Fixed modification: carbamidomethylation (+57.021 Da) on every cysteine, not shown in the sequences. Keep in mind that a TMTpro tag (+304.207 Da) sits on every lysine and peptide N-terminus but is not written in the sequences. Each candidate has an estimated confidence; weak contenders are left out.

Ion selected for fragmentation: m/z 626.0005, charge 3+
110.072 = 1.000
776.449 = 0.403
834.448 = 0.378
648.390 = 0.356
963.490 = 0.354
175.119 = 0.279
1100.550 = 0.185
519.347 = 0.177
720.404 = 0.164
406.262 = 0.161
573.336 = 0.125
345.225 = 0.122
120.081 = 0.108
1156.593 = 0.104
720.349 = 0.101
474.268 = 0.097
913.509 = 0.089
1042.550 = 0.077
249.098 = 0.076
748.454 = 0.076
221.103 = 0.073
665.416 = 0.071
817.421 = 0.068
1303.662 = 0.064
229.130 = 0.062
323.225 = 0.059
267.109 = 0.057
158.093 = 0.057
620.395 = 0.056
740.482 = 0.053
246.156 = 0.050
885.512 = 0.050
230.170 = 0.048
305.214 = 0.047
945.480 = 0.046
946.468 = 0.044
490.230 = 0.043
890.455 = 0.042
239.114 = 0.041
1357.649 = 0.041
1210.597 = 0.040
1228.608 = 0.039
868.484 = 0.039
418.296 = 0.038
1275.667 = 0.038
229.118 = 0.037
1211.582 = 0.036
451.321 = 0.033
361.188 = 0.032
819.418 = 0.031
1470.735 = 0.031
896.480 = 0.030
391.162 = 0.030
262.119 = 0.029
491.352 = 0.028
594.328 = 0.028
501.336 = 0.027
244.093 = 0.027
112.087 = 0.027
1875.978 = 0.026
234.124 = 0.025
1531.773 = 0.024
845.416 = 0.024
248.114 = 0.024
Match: TLEQHENFVEVAR
ID confidence: firm, 99%
Modified residues: only the fixed ones | Molecular formula: C76[13C]7H131N21[15N]2O26 | Monoisotopic mass: 1874.9811 Da | Error: -0.8 ppm | Matched intensity: 89% | Bonds covered: 12 of 12 | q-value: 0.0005 | Protein match: Ankyrin-1 (ANK1, P16157) | Residues: 1269-1281 | Residues the ladder does not order: none
Matched peaks: 110.072 -> imm H | 776.449 -> b4 | 834.448 -> y7 | 648.390 -> b3 | 963.490 -> y8 | 175.119 -> y1 | 1100.550 -> y9 | 519.347 -> b2 | 720.404 -> y6 | 406.262 -> b1 | 573.336 -> y5 | 345.225 -> y3 | 120.081 -> imm F | 1156.593 -> b7 | 474.268 -> y4 | 913.509 -> b5 | 1042.550 -> b6 | 249.098 -> internal HE-18 | 748.454 -> a4 | 817.421 -> y7-17 | 1303.662 -> b8 | 229.130 -> y2-17 | 267.109 -> internal HE | 158.093 -> y1-17 | 620.395 -> a3 | 246.156 -> y2 | 885.512 -> a5 | 305.214 -> intact tag | 945.480 -> y8-18 | 946.468 -> y8-17 | 490.230 -> internal ENFV | 239.114 -> internal HE-28 | 1357.649 -> y11 | 1210.597 -> y10-18 | 1228.608 -> y10 | 1275.667 -> a8 | 229.118 -> internal VE | 1211.582 -> y10-17 | 361.188 -> internal NFV | 1470.735 -> y12 | 896.480 -> b5-17 | 391.162 -> internal ENF | 262.119 -> internal NF | 491.352 -> a2 | 501.336 -> b2-18 | 244.093 -> internal EN | 112.087 -> imm R-17 | 1875.978 -> parent | 234.124 -> internal NF-28 | 1531.773 -> b10

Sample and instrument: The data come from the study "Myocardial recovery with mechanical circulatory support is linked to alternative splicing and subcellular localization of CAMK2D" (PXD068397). Source organism: Homo sapiens. Protease for the digest: trypsin. Spectra were acquired on Q Exactive HF-X. Peaks come from MaxQuant's processed lists, in which most multiply charged fragments are given as 1+.